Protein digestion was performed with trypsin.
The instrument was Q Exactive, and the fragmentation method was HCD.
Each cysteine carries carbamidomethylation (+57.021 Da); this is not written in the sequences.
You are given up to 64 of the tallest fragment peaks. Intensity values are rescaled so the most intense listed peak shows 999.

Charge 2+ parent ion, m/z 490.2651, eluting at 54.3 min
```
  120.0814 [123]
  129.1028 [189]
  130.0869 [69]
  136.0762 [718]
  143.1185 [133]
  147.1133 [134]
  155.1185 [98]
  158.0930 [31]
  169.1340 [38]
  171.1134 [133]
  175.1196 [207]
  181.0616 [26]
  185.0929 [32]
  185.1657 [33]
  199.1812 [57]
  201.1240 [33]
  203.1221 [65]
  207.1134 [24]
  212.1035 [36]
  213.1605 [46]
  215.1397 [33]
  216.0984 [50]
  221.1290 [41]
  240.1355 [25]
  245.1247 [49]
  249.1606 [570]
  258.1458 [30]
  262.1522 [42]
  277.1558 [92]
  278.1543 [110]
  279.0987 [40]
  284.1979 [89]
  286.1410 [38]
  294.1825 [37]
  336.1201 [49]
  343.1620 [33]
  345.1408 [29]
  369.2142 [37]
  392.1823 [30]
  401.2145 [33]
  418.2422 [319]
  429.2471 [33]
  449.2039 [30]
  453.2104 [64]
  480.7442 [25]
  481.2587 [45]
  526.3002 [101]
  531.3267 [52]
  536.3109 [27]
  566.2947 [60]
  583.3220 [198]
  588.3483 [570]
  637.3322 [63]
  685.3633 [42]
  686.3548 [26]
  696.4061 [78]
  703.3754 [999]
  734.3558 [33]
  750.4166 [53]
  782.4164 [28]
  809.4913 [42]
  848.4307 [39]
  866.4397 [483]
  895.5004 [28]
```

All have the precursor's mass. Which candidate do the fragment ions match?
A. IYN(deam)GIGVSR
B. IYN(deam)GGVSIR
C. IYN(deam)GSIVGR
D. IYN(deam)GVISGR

Candidate A.

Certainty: 99%
Peaks accounted for: 703.3754 [y7], 136.0762 [immonium Y], 249.1606 [a2], 588.3483 [y6], 866.4397 [y8], 418.2422 [y4], 175.1196 [y1], 143.1185 [int GI-CO], 171.1134 [int GI], 277.1558 [b2], 531.3267 [y5], 245.1247 [y2-NH3], 336.1201 [int YN(deam)G], 481.2587 [precursor-H2O^2+], 685.3633 [y7-H2O], 262.1522 [y2], 279.0987 [int YN(deam)], 848.4307 [y8-H2O], 286.1410 [int N(deam)GI], 401.2145 [y4-NH3], 343.1620 [int N(deam)GIG], 158.0930 [y1-NH3], 392.1823 [b3], 449.2039 [b4], 686.3548 [y7-NH3]